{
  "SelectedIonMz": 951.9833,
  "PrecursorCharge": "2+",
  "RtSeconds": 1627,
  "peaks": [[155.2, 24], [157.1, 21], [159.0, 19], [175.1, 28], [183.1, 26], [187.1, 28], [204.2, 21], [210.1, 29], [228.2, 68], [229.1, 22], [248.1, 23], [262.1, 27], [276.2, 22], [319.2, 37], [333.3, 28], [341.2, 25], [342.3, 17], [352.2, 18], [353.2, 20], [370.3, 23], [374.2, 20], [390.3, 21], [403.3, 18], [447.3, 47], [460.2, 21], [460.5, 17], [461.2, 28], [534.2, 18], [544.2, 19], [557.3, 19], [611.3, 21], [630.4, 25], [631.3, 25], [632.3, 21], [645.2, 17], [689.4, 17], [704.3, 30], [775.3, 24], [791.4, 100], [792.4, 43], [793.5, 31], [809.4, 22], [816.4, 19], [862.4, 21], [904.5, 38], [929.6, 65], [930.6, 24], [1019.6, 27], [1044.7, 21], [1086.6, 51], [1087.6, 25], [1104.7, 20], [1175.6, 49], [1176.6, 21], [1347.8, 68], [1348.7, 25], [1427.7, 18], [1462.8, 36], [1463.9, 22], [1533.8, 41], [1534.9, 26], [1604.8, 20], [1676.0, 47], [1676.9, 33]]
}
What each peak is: y1 +R (175.1), y2 +S (262.1), y4 +VV (460.2), y7 +QVE (816.4), y8 +L (929.6), y9 +D (1044.7), y10 +M (1175.6), y12 +GD (1347.8), y13 +D (1462.8), y14 +A (1533.8), y15 +A (1604.8), y16 +A (1676.0), b2 +KV (228.2), b4 +AA (370.3), y1-H2O (157.1), b2-H2O (210.1), b4-H2O (352.2), b4-NH3 (353.2), y8 13C (930.6), y10 13C (1176.6), y12 13C (1348.7), y13 13C (1463.9), y14 13C (1534.9), y16 13C (1676.9)
Candidate: KVAAADGDMDLQVEVVSR (prob. 0.99)
PTMs: none
Bond coverage: 12 of 17
Protein's organism: Chlamydomonas reinhardtii
Precursor neutral mass: 1901.952 Da
Order not shown by the fragments: K1-V2, G7-D8, Q12-E14

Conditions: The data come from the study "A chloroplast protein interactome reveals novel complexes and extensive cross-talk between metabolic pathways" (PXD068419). The analysed material came from Chlamydomonas reinhardtii. Sample details: material: cells; genotype: expressing Venus-3xFLAG-tagged chloroplast protein; treatment: anti-FLAG affinity purification; medium: TP medium, air bubbling, 150 umol photons m-2 s-1 light; extract: FLAG pull-down eluate, in-gel tryptic digest. Digestion was done with trypsin. The experiment used Orbitrap Fusion Lumos as its mass spectrometer. MS2 resolution: low (0.5 m/z tolerance).